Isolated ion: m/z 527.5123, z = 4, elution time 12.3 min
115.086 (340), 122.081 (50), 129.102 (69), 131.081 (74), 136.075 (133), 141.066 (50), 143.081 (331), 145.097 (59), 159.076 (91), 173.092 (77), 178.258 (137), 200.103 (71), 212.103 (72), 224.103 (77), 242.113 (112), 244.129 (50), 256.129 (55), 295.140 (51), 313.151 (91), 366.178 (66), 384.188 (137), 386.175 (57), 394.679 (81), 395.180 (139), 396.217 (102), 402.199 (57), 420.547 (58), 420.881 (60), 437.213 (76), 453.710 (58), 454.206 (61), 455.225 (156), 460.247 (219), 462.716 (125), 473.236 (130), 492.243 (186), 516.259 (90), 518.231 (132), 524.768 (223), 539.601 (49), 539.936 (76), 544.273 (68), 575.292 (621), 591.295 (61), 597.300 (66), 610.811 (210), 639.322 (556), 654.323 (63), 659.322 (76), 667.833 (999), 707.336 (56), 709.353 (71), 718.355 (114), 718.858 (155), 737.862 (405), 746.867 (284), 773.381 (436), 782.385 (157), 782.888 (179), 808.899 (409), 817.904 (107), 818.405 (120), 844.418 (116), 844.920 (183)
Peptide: AAGTTAAAGTGGATEQPPRHRE
Confidence in the match: 0.99
Matched intensity: 78%
Bond coverage: 14 of 21
Protein match: U4/U6.U5 tri-snRNP-associated protein 1 (SART1, O43290)
Position in protein: 13-34
Taxon: Homo sapiens
Precursor neutral mass: 2106.020 Da
Marked peaks: 115.086 is a2+ | 131.081 is int. GT-CO | 141.066 is int. GT-H2O | 143.081 is b2+ | 145.097 is int. TA-CO | 159.076 is int. GT | 173.092 is int. TA | 200.103 is b3+ | 244.129 is int. TAA | 384.188 is b5-H2O+ | 396.217 is y6++ | 402.199 is b5+ | 455.225 is b6-H2O+ | 460.247 is y7++ | 473.236 is b6+ | 516.259 is y8-NH3++ | 524.768 is y8++ | 544.273 is b7+ | 575.292 is y9++ | 597.300 is b8-H2O+ | 610.811 is y10++ | 639.322 is y11++ | 654.323 is b9-H2O+ | 659.322 is y12-NH3++ | 667.833 is y12++ | 709.353 is y13-H2O++ | 718.355 is y13++ | 718.858 is y13++ M+1 | 737.862 is y14-H2O++ | 746.867 is y14++ | 773.381 is b10+ | 782.385 is y15++ | 782.888 is y15++ M+1 | 808.899 is y16-H2O++ | 817.904 is y16++ | 818.405 is y16++ M+1 | 844.418 is y17-H2O++ | 844.920 is y17-H2O++ M+1

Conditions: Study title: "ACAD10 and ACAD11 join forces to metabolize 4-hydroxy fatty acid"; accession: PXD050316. Sample origin: Homo sapiens. HA/SBP-tagged ACAD10 affinity-purified from HepG2 lysate with anti-HA or streptavidin beads; S-Trap digestion with trypsin/LysC; nano-LC reversed-phase C18 gradient; Orbitrap Fusion Lumos DDA with HCD, Orbitrap MS1/MS2; Proteome Discoverer Sequest search. The sample: material: cell lysate affinity pull-down; extract: anti-HA pull-down. Fragmentation by HCD; spectra measured on Orbitrap Fusion Lumos.